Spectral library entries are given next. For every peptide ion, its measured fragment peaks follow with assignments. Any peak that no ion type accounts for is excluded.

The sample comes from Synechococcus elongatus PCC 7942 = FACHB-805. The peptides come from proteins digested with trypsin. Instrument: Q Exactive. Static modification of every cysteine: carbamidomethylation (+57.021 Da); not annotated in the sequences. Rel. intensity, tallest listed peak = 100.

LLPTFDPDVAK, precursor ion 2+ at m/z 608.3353
120.08	42	immonium F
129.10	22	y1-H2O
130.09	14	y1-NH3
147.11	18	y1
199.18	57	a2
201.12	11	y2-NH3
218.15	20	y2
227.18	19	b2
312.15	18	internal PDV
317.22	25	y3
328.11	7	internal DPD
364.15	7	internal TFD
383.19	16	internal PDVA
461.20	34	internal PTFD
495.25	17	y9++
529.30	100	y5
644.32	13	y6
673.28	10	internal PTFDPD
791.39	32	y7
892.44	33	y8
989.49	17	y9
Estimated confidence: very high

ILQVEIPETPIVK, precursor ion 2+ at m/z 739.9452
101.07	74	immonium Q
102.06	10	immonium E
129.10	10	y1-H2O
147.11	12	y1
183.15	11	internal IP-CO
199.11	6	internal TP
199.18	60	a2
200.14	23	internal QV-CO
201.12	8	internal VE-CO
211.11	11	internal VE-H2O
211.14	18	internal IP
215.14	8	internal EI-CO
227.10	15	internal PE
227.18	37	b2
228.13	16	internal QV
229.12	13	internal VE
242.15	32	internal LQ
243.13	14	internal EI
246.18	21	y2
310.14	8	internal PET-H2O
310.21	15	internal PIV
312.19	5	internal TPI
328.15	34	internal PET
339.17	16	internal QVE-H2O
341.22	6	internal LQV
342.20	12	internal VEI
355.23	42	b3
357.18	17	internal QVE
392.23	6	y7++
454.30	6	b4
456.32	65	y4
470.26	12	internal LQVE
538.29	16	internal PETPI
557.37	20	y5
583.34	7	b5
617.85	5	y11-H2O++
637.36	14	internal PETPIV
765.45	8	y7-H2O
783.46	100	y7
896.54	22	y8
1025.59	21	y9
1124.65	21	y10
Estimated confidence: very high